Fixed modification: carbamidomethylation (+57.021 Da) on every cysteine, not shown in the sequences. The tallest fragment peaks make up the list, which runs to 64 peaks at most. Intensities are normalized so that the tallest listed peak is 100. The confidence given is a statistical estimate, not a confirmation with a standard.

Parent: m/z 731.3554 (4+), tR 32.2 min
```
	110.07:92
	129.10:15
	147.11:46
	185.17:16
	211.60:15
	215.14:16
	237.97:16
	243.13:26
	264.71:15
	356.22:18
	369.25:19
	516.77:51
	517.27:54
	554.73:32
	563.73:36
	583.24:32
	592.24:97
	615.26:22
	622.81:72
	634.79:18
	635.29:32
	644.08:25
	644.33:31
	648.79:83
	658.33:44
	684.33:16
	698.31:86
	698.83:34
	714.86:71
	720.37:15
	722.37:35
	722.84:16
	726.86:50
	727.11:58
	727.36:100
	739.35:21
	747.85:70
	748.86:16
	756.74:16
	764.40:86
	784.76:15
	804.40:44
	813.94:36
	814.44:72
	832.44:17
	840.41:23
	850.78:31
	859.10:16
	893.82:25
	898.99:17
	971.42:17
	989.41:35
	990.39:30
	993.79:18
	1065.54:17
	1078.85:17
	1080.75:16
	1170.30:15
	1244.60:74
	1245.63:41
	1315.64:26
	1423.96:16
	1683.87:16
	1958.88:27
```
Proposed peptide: [Acetyl]-SGYHQSASEHGLVVIAPDTSPRGCNIK
Match confidence: 0.90
Mods: acetylation on the N-terminus
Chemical formula: C124H196N38O42S
Calculated monoisotopic mass: 2921.4090 Da
Precursor mass error: -5.6 ppm
Matched intensity: 67%
Cleavages seen: 12 of 26
Order not fixed by the main ion series: S1-Y3, H4-Q5, S6-E9, P17-D18, T19-I26
Peaks accounted for: 147.11 [y1], 516.77 [y9^2+], 1244.60 [y11], 622.81 [y11^2+], 1315.64 [y12], 658.33 [y12^2+], 714.86 [y13^2+], 764.40 [y14^2+], 813.94 [y15^2+], 898.99 [y17^2+], 644.08 [y24^4+], 615.26 [b5], 989.41 [b9], 563.73 [b10^2+], 592.24 [b11^2+], 648.79 [b12^2+], 698.31 [b13^2+], 747.85 [b14^2+], 804.40 [b15^2+], 129.10 [y1-H2O], 554.73 [b10-H2O^2+], 583.24 [b11-H2O^2+], 739.35 [b14-NH3^2+], 726.86 [parent-H2O^4+], 727.11 [parent-NH3^4+], 369.25 [int(GLVV)], 110.07 [immonium H], 517.27 [y9^2+ isotope], 644.33 [y24^4+ isotope], 727.36 [parent-NH3^4+ isotope]

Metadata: Sample species: Homo sapiens. Proteolysis: trypsin. Fragmentation mode: HCD.